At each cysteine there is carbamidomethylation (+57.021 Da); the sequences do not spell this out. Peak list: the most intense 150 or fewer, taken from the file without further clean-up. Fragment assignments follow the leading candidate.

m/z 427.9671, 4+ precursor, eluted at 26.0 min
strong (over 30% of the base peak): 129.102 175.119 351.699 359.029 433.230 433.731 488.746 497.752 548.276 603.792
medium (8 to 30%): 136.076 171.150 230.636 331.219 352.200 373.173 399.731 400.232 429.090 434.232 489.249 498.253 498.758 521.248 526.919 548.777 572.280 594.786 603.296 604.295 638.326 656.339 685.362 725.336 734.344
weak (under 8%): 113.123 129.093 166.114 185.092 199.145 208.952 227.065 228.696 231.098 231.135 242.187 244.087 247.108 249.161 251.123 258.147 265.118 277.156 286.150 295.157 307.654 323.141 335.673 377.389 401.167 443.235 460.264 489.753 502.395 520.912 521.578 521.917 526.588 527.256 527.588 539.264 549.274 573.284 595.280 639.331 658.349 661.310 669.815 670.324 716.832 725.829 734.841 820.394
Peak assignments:
- y_1 +R, 175.12
- y_2 +R, 331.22
- y_2^2, 166.11
- y_3 +E, 460.26
- y_3^2, 230.64
- y_4^2 +E, 295.16
- y_5^2 +L, 351.70
- y_6^2 +Y, 433.23
- y_7^2 +E, 497.75
- y_8^2 +T, 548.28
- y_10^2 +DQ, 669.82
- y_11^2 +E, 734.34
- b_2 +LK, 242.19
- y_3-NH3, 443.24
- y_4-NH3, 572.28
- y_4-H2O^2, 286.15
- y_5-NH3, 685.36
- y_7-H2O^2, 488.75
- y_9-H2O^2, 603.30
- y_9-NH3^2, 603.79
- y_10-NH3^2, 661.31
- y_11-H2O^2, 725.34
- TE internal, 231.10
- YL-CO internal, 249.16
- KE internal, 258.15
- YL internal, 277.16
- KED internal, 373.17
- Y immonium, 136.08
- y_3^2 M+1, 231.14
- y_5^2 M+1, 352.20
- y_6^2 M+1, 433.73
- y_6^2 M+2, 434.23
- y_7-H2O^2 M+1, 489.25
- y_7-H2O^2 M+2, 489.75
- y_7^2 M+1, 498.25
- y_7^2 M+2, 498.76
- y_8^2 M+1, 548.78
- y_8^2 M+2, 549.27
- y_4-NH3 M+1, 573.28
- y_9-NH3^2 M+1, 604.30
- y_11^2 M+1, 734.84
Suggested sequence: LKEDQTEYLEERR
Confidence: 99%
Mods: none | Calculated monoisotopic mass: 1707.8428 Da | Error: -2.0 ppm | Intensity explained: 67%

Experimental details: The sample derives from Homo sapiens. Fragmentation: HCD.